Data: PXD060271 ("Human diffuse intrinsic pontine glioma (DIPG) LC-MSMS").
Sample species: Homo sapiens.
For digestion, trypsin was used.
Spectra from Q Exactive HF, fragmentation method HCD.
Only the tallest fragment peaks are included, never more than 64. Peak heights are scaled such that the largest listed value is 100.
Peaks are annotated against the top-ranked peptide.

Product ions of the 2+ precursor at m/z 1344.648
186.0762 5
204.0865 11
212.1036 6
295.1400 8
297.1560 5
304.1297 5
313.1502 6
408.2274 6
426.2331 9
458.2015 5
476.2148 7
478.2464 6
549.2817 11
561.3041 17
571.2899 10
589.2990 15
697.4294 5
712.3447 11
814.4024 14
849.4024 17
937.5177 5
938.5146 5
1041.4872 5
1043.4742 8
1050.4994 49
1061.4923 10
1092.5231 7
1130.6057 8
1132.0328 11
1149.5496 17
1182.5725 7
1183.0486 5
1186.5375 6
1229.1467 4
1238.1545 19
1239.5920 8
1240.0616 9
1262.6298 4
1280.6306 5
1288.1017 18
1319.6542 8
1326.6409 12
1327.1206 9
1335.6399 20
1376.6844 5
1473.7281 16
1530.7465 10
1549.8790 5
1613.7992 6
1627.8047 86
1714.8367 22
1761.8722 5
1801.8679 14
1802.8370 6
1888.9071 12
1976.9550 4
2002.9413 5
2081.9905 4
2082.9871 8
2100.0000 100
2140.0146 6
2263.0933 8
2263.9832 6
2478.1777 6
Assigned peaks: 478.2464 = y(4); 549.2817 = y(5) +A; 712.3447 = y(6) +Y; 849.4024 = y(7) +H; 1092.5231 = y(10) +GSV; 1149.5496 = y(11) +G; 1262.6298 = y(12) +L; 1319.6542 = y(13) +G; 1376.6844 = y(14) +G; 1473.7281 = y(15) +P; 1530.7465 = y(16) +G; 1627.8047 = y(17) +P; 814.4024 = y(17)^2; 1714.8367 = y(18) +S; 1801.8679 = y(19) +S; 1888.9071 = y(20) +S; 2002.9413 = y(21) +N; 2100.0000 = y(22) +P; 1050.4994 = y(22)^2; 2263.0933 = y(23) +Y; 1132.0328 = y(23)^2; 1182.5725 = y(24)^2 +T; 2478.1777 = y(25) +N; 1239.5920 = y(25)^2; 1288.1017 = y(26)^2 +P; 426.2331 = b(4); 589.2990 = b(5) +Y; 1061.4923 = b(10); 1976.9550 = b(21); 2140.0146 = b(22) +Y; 2081.9905 = y(22)-18; 2082.9871 = y(22)-17; 1041.4872 = y(22)-18^2; 408.2274 = b(4)-18; 571.2899 = b(5)-18; 1043.4742 = b(10)-18; 561.3041 = a(5); 1335.6399 = precursor-18^2; 212.1036 = internal PN; 295.1400 = internal PNT-18; 313.1502 = internal PNT; 476.2148 = internal PNTY
Proposed peptide: LPNTYPNSSSPGPGGLGGSVHYATMAR
Probability correct: 99%
Modifications: none | Molecular formula: C116H178N34O38S | Matched intensity: 80% | Backbone bonds with an ion: 21 of 26 | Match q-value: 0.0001 | Species: Homo sapiens | Precursor neutral mass: 2687.281 Da | Order not fixed by the main ion series: G18-V20, T24-R27